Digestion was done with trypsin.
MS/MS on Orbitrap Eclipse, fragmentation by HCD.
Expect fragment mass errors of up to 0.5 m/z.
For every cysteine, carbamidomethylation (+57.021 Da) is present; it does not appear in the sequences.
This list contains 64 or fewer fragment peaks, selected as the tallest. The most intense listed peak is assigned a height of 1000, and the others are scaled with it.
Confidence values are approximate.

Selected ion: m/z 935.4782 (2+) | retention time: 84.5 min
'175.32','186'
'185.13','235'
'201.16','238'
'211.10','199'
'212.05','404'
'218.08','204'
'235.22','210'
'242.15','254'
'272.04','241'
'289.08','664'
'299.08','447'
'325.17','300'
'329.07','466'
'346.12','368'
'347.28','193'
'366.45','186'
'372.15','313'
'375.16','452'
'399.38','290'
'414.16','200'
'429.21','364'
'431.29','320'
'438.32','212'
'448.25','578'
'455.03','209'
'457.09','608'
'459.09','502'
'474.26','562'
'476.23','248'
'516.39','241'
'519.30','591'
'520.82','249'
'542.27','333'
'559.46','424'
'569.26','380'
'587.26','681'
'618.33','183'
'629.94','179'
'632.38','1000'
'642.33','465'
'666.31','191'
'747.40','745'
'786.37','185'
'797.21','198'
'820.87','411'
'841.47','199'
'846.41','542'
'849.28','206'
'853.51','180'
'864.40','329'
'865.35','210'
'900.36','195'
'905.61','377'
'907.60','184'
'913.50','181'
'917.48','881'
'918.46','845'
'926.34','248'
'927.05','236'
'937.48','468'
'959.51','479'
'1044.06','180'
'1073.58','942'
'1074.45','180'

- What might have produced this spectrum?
  1) GLQCGAPLNLVDLAGSER - 99%

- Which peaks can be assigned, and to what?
  299.08  b3
448.25  y4
459.09  b4
519.30  y5
569.26  b6-H2O
587.26  b6
632.38  y6
642.33  y12 2+
666.31  b7-H2O
747.40  y7
786.37  y15 2+
846.41  y8
926.34  prec-H2O 2+
959.51  y9
1073.58  y10
1074.45  y10 13C

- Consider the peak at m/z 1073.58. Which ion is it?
  The peak at m/z 1073.58 is y10: the last 10 residues (NLVDLAGSER), charge 1+.